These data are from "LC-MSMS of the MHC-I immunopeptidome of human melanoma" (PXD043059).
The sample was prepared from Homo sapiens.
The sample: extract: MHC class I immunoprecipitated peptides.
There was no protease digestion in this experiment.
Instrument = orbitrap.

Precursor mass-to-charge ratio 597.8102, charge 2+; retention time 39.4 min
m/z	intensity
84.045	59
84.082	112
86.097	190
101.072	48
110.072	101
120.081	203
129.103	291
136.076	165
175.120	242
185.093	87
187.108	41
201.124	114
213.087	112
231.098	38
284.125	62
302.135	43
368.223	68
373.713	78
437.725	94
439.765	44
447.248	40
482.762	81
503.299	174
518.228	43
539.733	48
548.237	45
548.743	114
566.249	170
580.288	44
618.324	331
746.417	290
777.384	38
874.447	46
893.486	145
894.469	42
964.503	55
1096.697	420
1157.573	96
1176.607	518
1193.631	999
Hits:
1. ETAFKDTGLGR (99%)
Precursor mass error: +1.5 ppm | Intensity explained: 37% | Cleavages seen: 6 of 10 | Source protein: Formin-1 (FMN1, Q68DA7) | Position in protein: 254-264 | Measured neutral mass: 1193.606 Da | Residues the ladder does not order: E1-T2, T7-G10
Matched peaks: immonium E-H2O at 84.045; immonium K-NH3 at 84.082; immonium L/I at 86.097; immonium F at 120.081; y_1 at 175.120; b_2-H2O at 213.087; b_2 at 231.098; b_3-H2O at 284.125; b_3 at 302.135; y_7++ at 373.713; y_8++ at 447.248; y_9++ at 482.762; y_5 at 503.299; y_6 at 618.324; y_7 at 746.417; y_8 at 893.486